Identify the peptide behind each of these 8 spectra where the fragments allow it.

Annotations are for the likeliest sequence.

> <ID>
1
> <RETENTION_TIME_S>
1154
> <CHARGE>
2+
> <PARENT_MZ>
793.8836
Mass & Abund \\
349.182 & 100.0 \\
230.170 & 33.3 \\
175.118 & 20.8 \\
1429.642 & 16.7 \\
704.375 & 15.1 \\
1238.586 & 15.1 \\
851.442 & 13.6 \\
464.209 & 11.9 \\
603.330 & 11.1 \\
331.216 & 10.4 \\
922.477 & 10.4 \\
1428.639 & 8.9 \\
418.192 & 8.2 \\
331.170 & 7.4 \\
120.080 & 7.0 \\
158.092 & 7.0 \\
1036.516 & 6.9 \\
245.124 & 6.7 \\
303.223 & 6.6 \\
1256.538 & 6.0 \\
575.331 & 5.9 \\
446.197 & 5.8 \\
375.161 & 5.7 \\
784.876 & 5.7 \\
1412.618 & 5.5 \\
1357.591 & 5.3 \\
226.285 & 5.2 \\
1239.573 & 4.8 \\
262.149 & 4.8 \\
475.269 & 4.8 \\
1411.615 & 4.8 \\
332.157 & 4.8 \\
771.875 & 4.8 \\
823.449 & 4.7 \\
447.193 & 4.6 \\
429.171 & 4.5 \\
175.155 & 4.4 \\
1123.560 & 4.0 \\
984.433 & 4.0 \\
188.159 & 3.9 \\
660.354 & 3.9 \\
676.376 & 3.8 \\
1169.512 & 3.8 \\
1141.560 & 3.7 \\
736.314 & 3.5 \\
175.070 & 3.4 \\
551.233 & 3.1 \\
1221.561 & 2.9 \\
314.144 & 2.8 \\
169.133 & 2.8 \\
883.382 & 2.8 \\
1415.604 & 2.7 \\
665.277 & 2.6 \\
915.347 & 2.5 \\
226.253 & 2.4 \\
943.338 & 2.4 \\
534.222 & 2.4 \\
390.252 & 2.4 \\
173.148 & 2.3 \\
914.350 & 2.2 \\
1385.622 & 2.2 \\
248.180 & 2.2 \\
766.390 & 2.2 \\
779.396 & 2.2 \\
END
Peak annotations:
ion	m/z
y1 +R	175.118
y2 +S	262.149
y3 +S	349.182
y4 +N[+0.9840]	464.209
y5 +S	551.233
y6 +N	665.277
y7 +A	736.314
y8 +F	883.382
y9 +T	984.433
y11 +GQ	1169.512
y12 +S	1256.538
b1 +[+229.1629]-T	331.216
b3 +SG	475.269
b4 +Q	603.330
b5 +T	704.375
b6 +F	851.442
b7 +A	922.477
b8 +N	1036.516
b9 +S	1123.560
b10 +N[+0.9840]	1238.586
y1-NH3	158.092
y2-NH3	245.124
y3-H2O	331.170
y3-NH3	332.157
y4-H2O	446.197
b10-NH3	1221.561
a1	303.223
a2	390.252
a4	575.331
a5	676.376
a6	823.449
precursor-H2O++	784.876
SS internal	175.070
immonium F	120.080
cleaved tag	230.170
Peptide candidates:
  [+229.1629]-TSGQTFANSN[+0.9840]SSR [0.99]

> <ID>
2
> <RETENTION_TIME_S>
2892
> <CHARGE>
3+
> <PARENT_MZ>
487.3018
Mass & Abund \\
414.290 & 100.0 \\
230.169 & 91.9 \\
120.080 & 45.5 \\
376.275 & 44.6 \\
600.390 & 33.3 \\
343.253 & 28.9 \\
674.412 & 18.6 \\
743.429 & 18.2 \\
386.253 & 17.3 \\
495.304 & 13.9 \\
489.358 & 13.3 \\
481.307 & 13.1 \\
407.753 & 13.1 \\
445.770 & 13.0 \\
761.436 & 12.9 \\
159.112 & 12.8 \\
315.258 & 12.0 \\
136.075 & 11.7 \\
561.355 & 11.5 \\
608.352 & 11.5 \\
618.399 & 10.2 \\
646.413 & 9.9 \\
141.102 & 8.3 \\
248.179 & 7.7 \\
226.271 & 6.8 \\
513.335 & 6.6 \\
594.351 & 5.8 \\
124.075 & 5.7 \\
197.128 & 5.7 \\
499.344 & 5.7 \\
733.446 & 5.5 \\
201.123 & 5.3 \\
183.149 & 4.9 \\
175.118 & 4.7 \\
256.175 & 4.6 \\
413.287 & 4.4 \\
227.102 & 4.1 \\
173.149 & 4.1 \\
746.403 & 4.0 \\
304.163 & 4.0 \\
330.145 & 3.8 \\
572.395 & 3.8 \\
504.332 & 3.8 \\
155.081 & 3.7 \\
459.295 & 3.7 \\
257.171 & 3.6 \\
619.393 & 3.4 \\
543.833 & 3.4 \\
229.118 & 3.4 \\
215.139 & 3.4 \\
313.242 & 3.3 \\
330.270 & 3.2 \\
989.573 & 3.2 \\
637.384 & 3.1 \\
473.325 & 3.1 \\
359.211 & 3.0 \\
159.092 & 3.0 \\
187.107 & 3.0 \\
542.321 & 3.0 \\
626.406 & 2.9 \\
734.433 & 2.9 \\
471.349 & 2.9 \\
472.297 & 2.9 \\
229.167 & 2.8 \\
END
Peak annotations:
ion	m/z
y1 +K[+229.1629]	376.275
y2 +I	489.358
y3 +E	618.399
b1 +[+229.1629]-I	343.253
b2 +A	414.290
b4 +PY	674.412
b5 +S[-18.0106]	743.429
y2-H2O	471.349
y3-H2O	600.390
a1	315.258
a4	646.413
VE-CO internal	201.123
VE internal	229.118
PYS[-18.0106] internal	330.145
immonium Y	136.075
cleaved tag	230.169
Peptide candidates:
  [+229.1629]-IAPYS[-18.0106]VEIK[+229.1629] [0.40]
  [+229.1629]-IAPYSVE[-18.0106]IK[+229.1629] [0.30]
The doubt is over which residue is modified.

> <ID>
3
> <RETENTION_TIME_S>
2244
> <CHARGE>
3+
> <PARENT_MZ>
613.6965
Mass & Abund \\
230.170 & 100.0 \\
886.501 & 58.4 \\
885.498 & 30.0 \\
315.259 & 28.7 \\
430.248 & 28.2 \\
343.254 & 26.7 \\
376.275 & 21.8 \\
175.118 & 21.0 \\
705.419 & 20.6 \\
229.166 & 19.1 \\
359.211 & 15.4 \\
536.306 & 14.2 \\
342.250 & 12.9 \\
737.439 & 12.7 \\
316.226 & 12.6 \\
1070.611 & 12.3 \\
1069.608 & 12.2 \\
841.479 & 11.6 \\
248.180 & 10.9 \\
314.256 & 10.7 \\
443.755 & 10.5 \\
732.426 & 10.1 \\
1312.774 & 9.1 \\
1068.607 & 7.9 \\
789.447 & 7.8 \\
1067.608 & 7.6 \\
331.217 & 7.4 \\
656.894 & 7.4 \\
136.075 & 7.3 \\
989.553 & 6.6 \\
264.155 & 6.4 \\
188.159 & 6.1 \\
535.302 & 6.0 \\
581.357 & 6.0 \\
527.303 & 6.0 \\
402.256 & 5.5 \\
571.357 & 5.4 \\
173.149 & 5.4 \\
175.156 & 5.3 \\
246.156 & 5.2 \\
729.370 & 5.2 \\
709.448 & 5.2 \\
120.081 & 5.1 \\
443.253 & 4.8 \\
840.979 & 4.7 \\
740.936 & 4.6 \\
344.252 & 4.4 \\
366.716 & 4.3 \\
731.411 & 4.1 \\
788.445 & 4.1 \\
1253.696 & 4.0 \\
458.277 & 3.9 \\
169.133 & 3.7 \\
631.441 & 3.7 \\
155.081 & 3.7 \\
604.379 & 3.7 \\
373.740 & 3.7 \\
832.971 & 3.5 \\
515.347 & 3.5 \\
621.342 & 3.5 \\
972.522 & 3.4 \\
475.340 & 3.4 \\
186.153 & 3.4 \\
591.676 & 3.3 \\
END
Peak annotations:
ion	m/z
y1 +R	175.118
y3 +VK[+229.1629]	631.441
y3++	316.226
y4++ +D	373.740
y6 +NE	989.553
y9 +PLI	1312.774
y9++	656.894
y10++ +P	705.419
y11++ +A	740.936
b1 +[+229.1629]-E	359.211
b2 +A	430.248
b3 +P	527.303
b5 +PL	737.439
b11++	832.971
y2-NH3	515.347
y6-NH3	972.522
y11-NH3++	732.426
a1	331.217
a2	402.256
cleaved tag	230.170
Peptide candidates:
  [+229.1629]-EAPPLINEDVK[+229.1629]R [0.99]

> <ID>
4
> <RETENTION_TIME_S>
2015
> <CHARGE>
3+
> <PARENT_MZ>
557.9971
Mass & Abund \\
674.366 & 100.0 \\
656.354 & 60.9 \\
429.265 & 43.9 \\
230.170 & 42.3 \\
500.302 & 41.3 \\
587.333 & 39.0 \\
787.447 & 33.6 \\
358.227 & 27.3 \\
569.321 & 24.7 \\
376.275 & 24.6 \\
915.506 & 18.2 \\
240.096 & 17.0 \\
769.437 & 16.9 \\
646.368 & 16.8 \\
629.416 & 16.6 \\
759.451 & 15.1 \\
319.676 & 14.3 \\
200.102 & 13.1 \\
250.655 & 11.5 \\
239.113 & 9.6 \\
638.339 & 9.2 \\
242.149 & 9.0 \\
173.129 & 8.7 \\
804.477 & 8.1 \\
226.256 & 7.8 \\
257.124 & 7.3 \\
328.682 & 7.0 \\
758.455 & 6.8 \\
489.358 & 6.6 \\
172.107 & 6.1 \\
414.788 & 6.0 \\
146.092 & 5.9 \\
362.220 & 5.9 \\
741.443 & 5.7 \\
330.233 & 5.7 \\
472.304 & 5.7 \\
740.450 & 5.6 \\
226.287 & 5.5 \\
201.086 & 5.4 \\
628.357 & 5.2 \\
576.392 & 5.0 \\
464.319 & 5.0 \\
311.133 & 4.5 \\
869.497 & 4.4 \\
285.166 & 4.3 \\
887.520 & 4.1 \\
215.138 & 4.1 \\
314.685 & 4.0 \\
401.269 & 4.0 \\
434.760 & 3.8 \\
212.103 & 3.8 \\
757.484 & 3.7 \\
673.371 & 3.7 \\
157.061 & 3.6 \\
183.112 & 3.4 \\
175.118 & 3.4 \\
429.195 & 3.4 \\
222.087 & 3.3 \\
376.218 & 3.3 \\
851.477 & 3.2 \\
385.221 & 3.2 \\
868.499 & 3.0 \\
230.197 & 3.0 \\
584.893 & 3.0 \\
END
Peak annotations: -
Peptide candidates: not identified

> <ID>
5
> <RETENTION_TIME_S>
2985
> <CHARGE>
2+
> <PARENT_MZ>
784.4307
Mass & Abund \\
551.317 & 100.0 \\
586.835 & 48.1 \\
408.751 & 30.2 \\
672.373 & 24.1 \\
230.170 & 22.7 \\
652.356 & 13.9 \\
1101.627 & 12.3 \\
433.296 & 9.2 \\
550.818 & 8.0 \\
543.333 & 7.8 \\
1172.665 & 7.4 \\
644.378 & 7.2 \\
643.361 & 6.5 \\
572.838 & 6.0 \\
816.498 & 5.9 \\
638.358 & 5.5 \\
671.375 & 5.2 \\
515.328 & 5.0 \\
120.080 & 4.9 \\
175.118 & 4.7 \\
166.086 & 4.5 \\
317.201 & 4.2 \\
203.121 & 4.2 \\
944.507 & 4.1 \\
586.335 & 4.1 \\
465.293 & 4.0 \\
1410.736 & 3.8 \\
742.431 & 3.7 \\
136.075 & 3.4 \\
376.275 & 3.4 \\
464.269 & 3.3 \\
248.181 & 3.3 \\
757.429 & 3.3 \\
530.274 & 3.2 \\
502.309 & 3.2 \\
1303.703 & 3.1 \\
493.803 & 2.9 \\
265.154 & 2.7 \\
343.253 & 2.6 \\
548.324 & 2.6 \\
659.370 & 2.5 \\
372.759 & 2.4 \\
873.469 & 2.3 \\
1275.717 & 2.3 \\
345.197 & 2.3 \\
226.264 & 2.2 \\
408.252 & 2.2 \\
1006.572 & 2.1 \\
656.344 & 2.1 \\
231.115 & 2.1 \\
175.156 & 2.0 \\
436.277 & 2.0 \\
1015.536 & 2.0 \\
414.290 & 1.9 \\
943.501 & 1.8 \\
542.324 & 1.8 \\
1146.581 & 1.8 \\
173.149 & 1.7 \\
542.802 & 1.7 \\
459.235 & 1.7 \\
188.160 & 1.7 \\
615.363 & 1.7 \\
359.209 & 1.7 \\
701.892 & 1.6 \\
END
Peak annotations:
ion	m/z
y1 +K[+229.1629]	376.275
y2 +G	433.296
y3 +N[+0.9840]	548.324
b1 +[+229.1629]-D	345.197
b2 +N	459.235
b3 +A	530.274
b4 +L	643.361
b5 +V	742.431
b6 +M	873.469
a1	317.201
a4	615.363
immonium F	120.080
cleaved tag	230.170
Peptide candidates:
  [+229.1629]-DNALVMFN[+0.9840]GK[+229.1629] [0.90]

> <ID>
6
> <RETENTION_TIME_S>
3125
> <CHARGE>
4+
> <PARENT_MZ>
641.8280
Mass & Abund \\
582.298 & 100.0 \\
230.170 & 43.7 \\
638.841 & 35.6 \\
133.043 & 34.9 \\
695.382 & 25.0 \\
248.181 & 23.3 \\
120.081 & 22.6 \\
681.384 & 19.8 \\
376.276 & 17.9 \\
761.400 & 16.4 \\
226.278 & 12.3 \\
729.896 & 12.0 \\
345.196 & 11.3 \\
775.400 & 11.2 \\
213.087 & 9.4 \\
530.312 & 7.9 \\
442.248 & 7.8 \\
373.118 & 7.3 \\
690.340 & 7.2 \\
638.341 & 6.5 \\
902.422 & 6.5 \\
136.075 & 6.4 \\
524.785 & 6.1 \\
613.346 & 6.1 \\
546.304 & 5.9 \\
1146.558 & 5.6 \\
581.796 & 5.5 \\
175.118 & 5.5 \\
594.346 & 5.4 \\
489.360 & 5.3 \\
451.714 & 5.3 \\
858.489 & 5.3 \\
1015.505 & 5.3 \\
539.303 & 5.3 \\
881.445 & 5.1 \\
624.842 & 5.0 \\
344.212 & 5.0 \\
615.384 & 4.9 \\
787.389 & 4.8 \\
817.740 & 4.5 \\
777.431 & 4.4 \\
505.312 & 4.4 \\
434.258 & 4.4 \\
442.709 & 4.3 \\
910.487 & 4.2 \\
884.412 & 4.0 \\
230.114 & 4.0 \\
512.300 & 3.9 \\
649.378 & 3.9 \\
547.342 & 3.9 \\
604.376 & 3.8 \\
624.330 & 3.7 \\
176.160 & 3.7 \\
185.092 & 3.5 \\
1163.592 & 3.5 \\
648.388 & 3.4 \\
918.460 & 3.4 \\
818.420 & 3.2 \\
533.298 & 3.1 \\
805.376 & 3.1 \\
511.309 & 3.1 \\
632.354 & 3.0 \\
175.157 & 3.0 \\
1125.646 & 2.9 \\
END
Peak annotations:
ion	m/z
y6	918.460
y7 +P	1015.505
b2 +[+229.1629]-GF	434.258
b3 +L	547.342
b4 +T	648.388
b5 +E	777.431
b7++ +RD	524.785
b8 +D	1163.592
b8++	582.298
b9++ +I	638.841
b10++ +L	695.382
b11++ +C[+57.0215]	775.400
b13++ +PD	881.445
b8-NH3	1146.558
C[+57.0215]PD internal	373.118
GK[+229.1629]D[-18.0106] internal	512.300
DC[+57.0215]GK[+229.1629] internal	690.340
PDC[+57.0215]GK[+229.1629]D[-18.0106] internal	884.412
immonium F	120.081
immonium C(cam)	133.043
cleaved tag	230.170
Peptide candidates:
  [+229.1629]-GFLTERDDILC[+57.0215]PDC[+57.0215]GK[+229.1629]D[-18.0106]I [0.55]
  [+229.1629]-GFLTERDDILC[+57.0215]PD[-18.0106]C[+57.0215]GK[+229.1629]DI [0.30]
The doubt is over which residue is modified.

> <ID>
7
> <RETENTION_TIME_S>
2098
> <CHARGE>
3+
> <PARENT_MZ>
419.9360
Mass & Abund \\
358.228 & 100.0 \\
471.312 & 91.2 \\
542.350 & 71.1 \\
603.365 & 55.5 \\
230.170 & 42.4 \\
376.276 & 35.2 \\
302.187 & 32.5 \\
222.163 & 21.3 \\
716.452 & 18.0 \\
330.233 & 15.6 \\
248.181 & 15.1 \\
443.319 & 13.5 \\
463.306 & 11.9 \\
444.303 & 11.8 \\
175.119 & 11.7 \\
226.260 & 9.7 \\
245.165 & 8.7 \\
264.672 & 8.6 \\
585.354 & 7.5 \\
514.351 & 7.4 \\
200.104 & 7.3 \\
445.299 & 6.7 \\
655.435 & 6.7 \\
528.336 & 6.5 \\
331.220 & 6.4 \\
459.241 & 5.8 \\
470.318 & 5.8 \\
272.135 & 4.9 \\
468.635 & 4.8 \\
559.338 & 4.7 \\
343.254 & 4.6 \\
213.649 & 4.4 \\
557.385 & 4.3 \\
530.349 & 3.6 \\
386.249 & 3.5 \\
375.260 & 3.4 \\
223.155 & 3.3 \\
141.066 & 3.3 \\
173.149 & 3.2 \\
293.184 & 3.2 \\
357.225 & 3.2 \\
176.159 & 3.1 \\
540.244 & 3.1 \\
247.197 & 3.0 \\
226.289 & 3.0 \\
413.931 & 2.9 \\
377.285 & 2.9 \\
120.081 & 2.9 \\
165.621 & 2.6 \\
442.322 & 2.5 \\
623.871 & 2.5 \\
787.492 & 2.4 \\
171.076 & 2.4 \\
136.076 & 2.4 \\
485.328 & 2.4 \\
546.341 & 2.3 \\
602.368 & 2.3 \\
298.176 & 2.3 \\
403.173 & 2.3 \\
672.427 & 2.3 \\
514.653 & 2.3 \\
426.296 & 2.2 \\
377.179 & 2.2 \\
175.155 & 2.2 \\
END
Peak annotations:
ion	m/z
y1 +K[+229.1629]	376.276
y2 +S	463.306
y3 +T[-18.0106]	546.341
y4 +G	603.365
y4++	302.187
y5 +L	716.452
y6 +A	787.492
b1 +[+229.1629]-Q	358.228
b2 +I	471.312
b3 +A	542.350
b4 +L	655.435
y2-H2O	445.299
y2-H2O++	223.155
y3-H2O	528.336
y3-H2O++	264.672
y4-H2O	585.354
y4-H2O++	293.184
a1	330.233
a2	443.319
a3	514.351
precursor-H2O+++	413.931
GT[-18.0106] internal	141.066
T[-18.0106]S internal	171.076
cleaved tag	230.170
Peptide candidates:
  [+229.1629]-QIALGT[-18.0106]SK[+229.1629] [0.75]
  [+229.1629]-QIALGTS[-18.0106]K[+229.1629] [0.10]
The doubt is over which residue is modified.

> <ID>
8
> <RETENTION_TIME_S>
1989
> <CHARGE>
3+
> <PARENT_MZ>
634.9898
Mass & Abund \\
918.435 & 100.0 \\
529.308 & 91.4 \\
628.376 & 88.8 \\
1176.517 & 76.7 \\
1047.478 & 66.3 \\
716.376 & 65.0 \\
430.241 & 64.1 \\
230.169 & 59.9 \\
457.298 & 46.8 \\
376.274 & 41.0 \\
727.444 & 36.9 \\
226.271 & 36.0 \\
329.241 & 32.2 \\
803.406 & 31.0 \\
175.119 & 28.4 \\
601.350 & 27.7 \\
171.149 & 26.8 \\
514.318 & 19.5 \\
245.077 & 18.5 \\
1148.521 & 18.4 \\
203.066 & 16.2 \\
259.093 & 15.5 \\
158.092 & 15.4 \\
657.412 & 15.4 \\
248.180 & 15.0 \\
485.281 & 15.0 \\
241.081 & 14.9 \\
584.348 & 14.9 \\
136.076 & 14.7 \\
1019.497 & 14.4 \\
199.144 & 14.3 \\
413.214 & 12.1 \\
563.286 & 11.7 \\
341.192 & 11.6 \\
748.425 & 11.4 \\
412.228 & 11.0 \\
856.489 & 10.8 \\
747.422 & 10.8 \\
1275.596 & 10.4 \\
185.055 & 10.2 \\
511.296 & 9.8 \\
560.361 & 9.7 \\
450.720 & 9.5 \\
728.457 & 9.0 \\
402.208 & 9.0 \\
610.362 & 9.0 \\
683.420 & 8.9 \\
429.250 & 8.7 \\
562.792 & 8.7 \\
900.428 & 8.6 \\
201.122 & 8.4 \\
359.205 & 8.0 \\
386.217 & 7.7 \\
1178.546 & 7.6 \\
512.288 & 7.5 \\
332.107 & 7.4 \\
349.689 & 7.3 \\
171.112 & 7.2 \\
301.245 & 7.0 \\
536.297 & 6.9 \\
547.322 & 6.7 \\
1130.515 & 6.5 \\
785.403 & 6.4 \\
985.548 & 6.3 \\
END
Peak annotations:
ion	m/z
y1 +R	175.119
y3 +TT[-18.0106]	359.205
y4 +A	430.241
y5 +V	529.308
y6 +V	628.376
y7 +V	727.444
y8 +E	856.489
b1 +[+229.1629]-V	329.241
b2 +Q	457.298
b3 +G	514.318
b4 +S	601.350
b5 +D	716.376
b6 +S	803.406
b7 +D	918.435
b8 +E	1047.478
b9 +E	1176.517
b10 +V	1275.596
y1-NH3	158.092
y3-H2O	341.192
y4-H2O	412.228
y4-NH3	413.214
y5-H2O	511.296
y5-NH3	512.288
y6-H2O	610.362
b6-H2O	785.403
b7-H2O	900.428
a1	301.245
a9	1148.521
VA internal	171.112
VV-CO internal	171.149
SD-H2O internal	185.055
VV internal	199.144
SD internal	203.066
EE-H2O internal	241.081
DE internal	245.077
EE internal	259.093
SDE internal	332.107
cleaved tag	230.169
Peptide candidates:
  [+229.1629]-VQGSDSDEEVVVATT[-18.0106]R [0.45]
  [+229.1629]-VQGSDSDEEVVVAT[-18.0106]TR [0.45]
The doubt is over which residue is modified.

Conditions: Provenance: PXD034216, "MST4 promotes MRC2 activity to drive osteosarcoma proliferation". The sample comes from Homo sapiens. Recorded for this sample: strain: SaOS-2; material: osteosarcoma cells; tmt mix: MST4 overexpression and empty vector control, three replicates each. Enzymatic digestion was performed using trypsin. Instrument: Orbitrap Fusion; fragmentation: HCD.